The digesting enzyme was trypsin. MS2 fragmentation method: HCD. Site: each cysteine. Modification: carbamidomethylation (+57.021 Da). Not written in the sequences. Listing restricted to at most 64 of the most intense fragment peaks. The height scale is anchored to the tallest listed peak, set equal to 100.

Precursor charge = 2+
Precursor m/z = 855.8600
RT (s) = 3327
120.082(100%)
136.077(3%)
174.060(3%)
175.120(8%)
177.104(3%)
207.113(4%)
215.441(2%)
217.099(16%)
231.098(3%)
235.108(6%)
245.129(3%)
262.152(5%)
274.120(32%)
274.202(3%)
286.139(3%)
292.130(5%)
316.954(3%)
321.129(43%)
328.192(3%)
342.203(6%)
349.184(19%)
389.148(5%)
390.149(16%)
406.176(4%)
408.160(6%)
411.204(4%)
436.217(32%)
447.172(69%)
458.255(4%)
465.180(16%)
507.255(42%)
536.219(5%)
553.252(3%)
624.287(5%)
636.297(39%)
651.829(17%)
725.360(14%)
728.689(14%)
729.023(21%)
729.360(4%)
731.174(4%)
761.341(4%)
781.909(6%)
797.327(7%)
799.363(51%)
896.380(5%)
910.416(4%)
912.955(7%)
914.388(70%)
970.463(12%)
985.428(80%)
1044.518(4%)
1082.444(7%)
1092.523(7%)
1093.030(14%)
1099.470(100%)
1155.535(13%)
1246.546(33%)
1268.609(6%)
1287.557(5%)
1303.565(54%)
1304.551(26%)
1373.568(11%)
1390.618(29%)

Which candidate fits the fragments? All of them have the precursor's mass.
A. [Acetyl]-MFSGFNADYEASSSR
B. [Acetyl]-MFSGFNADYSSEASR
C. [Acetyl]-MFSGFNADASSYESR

Selected: A, [Acetyl]-MFSGFNADYEASSSR. For the b and y ions, the match counts are 17 for A, 14 for B and 13 for C.

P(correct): 99%
Peak assignments: F immonium = 120.082 | Y immonium = 136.077 | b1 = 174.060 | y1 = 175.120 | FS-28 internal = 207.113 | FS-18 internal = 217.099 | FS internal = 235.108 | y2-17 = 245.129 | y2 = 262.152 | FSG-18 internal = 274.120 | FSG internal = 292.130 | b2 = 321.129 | y3 = 349.184 | b3-18 = 390.149 | SGFN internal = 406.176 | b3 = 408.160 | y4 = 436.217 | b4-18 = 447.172 | b4 = 465.180 | y5 = 507.255 | y6 = 636.297 | b7 = 797.327 | y7 = 799.363 | y8-18 = 896.380 | y8 = 914.388 | y9 = 985.428 | y10-17 = 1082.444 | y10 = 1099.470 | y11 = 1246.546 | y12 = 1303.565 | y13-17 = 1373.568